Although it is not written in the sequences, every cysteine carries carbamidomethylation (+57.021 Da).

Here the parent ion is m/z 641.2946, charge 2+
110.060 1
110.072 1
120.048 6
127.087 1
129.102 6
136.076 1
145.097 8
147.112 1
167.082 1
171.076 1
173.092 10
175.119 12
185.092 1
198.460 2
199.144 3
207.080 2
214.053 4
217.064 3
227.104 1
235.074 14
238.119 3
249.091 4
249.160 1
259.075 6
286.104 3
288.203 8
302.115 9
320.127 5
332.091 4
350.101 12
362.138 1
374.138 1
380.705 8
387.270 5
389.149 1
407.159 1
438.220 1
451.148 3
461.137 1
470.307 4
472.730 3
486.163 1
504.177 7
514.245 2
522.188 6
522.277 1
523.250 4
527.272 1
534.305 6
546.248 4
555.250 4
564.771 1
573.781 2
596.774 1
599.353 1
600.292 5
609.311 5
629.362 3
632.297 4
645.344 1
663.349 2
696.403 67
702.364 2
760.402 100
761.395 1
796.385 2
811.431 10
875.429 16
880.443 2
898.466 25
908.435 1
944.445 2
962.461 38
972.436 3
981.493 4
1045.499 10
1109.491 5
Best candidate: ATM[+15.9949]SDPEM[+15.9949]VLR, very high
PTMs: oxidation on M3 and oxidation on M8; Chemical formula: C51H88N14O20S2; Monoisotopic mass: 1280.5741 Da; Mass error: +0.4 ppm; Cleavages seen: 9 of 10; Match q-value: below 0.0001; Species: Sordaria macrospora
Ion assignments: {"y1 +R": 175.119, "y2 +L": 288.203, "y3 +V": 387.270, "y4 +M[+15.9949]": 534.305, "y5 +E": 663.349, "y6 +P": 760.402, "y6++": 380.705, "y7 +D": 875.429, "y7++": 438.220, "y8 +S": 962.461, "y9 +M[+15.9949]": 1109.491, "y9++": 555.250, "b2 +AT": 173.092, "b3 +M[+15.9949]": 320.127, "b4 +S": 407.159, "b5 +D": 522.188, "y4-CH4SO": 470.307, "y5-CH4SO": 599.353, "y5-H2O": 645.344, "y6-CH4SO": 696.403, "y7-CH4SO": 811.431, "y8-CH4SO": 898.466, "y8-H2O": 944.445, "y8-H2O++": 472.730, "y9-CH4SO": 1045.499, "y9-CH4SO++": 523.250, "y9-H2O++": 546.248, "y10-H2O++": 596.774, "b3-H2O": 302.115, "b4-H2O": 389.149, "b5-H2O": 504.177, "a2": 145.097, "internal M[+15.9949]S-CO": 207.080, "internal M[+15.9949]S-H2O": 217.064, "internal PE": 227.104, "internal M[+15.9949]S": 235.074, "internal TM[+15.9949]": 249.091, "internal M[+15.9949]SD-H2O": 332.091, "internal M[+15.9949]SD": 350.101, "internal PEM[+15.9949]": 374.138, "internal TM[+15.9949]SD": 451.148}

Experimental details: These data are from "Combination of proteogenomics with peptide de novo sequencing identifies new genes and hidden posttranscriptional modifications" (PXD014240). In terms of species, the sample is from Sordaria macrospora. Sample conditions: strain: R19027 (wild type); genotype: wild type; genome: PRJNA391581; material: mycelium; time: 7 days; medium: BMM liquid medium; method: trypsin digestion, pH 8. Cleaved with trypsin.